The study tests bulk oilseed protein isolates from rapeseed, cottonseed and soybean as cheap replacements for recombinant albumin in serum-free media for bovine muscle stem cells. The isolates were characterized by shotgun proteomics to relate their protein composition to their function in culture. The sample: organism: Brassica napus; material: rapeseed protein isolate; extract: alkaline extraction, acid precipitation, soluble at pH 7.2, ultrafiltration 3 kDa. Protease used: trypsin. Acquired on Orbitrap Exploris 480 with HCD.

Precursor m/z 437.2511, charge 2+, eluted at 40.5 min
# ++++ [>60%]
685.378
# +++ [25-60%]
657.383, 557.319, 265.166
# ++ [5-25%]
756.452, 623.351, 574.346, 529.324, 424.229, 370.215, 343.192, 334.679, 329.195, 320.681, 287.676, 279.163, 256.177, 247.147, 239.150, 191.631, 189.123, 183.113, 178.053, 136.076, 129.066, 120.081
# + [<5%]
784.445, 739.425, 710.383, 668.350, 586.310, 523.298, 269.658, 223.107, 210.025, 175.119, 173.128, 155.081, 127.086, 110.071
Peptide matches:
1) VRGPFQVA (highly likely)
Monoisotopic mass: 872.4868 Da
Precursor error: +0.9 ppm
Cleavages seen: 4 of 7
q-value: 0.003
Observed mass: 872.488 Da
Annotation:
- 685.378: b6+
- 557.319: b5+
- 657.383: a6+
- 189.123: y2+
- 529.324: a5+
- 279.163: b5++
- 343.192: b6++
- 756.452: a7+
- 334.679: b6-NH3++
- 120.081: imm F
- 239.150: b2-NH3+
- 256.177: b2+
- 668.350: b6-NH3+
- 784.445: b7+
- 127.086: internal GP-CO
- 155.081: internal GP